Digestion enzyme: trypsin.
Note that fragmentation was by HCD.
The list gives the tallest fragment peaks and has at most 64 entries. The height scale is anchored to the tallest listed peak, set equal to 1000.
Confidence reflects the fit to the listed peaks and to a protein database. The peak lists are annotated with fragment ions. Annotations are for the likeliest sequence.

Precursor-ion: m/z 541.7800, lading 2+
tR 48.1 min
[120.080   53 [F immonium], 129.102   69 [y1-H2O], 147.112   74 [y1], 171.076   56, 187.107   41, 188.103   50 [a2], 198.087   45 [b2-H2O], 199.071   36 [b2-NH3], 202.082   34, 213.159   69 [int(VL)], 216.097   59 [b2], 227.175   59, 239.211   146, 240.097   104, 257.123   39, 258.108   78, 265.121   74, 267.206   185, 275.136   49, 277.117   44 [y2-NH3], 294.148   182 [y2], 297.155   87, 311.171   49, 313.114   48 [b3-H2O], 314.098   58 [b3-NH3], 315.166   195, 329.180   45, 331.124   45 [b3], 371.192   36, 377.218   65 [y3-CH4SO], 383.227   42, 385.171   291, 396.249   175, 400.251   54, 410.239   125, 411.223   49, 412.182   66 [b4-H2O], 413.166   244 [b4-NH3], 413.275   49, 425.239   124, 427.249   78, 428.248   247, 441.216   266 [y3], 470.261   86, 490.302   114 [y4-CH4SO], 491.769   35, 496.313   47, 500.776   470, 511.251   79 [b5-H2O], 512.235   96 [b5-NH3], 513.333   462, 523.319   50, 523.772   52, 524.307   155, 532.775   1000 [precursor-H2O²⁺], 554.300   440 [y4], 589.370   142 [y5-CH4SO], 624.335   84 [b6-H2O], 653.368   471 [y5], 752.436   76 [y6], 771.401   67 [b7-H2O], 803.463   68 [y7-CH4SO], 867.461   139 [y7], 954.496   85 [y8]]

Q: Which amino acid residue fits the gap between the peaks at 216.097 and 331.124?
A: For a gap of 115.027, the match is aspartate (D), with residue mass 115.027.

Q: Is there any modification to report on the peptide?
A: Yes, the peptide carries oxidation on M8.

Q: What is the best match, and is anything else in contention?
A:
1. QSDVVLFM[+15.9949]K (confidence 99%)

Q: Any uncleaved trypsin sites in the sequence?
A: Zero missed sites.

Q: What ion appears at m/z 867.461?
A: Ion: y7. m/z: 867.461. Corresponds to the last 7 residues (DVVLFMK), charge 1+.